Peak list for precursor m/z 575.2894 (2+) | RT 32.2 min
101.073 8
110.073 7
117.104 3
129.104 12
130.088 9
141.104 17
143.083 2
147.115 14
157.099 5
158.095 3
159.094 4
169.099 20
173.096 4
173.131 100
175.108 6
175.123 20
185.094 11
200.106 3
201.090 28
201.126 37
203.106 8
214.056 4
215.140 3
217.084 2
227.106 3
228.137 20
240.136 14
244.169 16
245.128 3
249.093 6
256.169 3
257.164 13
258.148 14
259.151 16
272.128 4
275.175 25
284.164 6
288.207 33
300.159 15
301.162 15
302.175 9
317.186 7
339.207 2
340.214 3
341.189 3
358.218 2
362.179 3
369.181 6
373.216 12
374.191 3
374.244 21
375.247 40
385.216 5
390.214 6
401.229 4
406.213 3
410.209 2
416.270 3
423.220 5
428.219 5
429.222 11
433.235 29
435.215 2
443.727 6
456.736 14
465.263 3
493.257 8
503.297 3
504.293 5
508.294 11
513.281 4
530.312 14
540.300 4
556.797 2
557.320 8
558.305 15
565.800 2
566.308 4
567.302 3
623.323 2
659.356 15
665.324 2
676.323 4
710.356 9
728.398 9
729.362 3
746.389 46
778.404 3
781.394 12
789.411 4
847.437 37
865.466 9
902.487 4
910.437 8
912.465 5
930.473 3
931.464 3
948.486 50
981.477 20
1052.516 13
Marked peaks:
ion	m/z
y1	175.123
y4	508.294
y5	623.323
y6	710.356
y7	781.394
y8	910.437
y9	981.477
y10	1052.516
b2	169.099
b3	240.136
b4	369.181
y1-NH3	158.095
a2	141.104
a4	341.189
Potential peptides: {"PAAEASDGLYR": 0.90}
Modifications: none; Chemical formula: C49H76N14O18; Bonds covered: 8 of 10; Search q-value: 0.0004

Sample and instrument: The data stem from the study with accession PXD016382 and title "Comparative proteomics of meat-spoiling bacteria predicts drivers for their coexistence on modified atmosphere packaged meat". Recorded for this sample: material: bacterial cells; medium: meat simulation medium; time: exponential growth phase. Protein cleavage by trypsin. Instrument used: Q Exactive HF-X. Fragmentation used: HCD.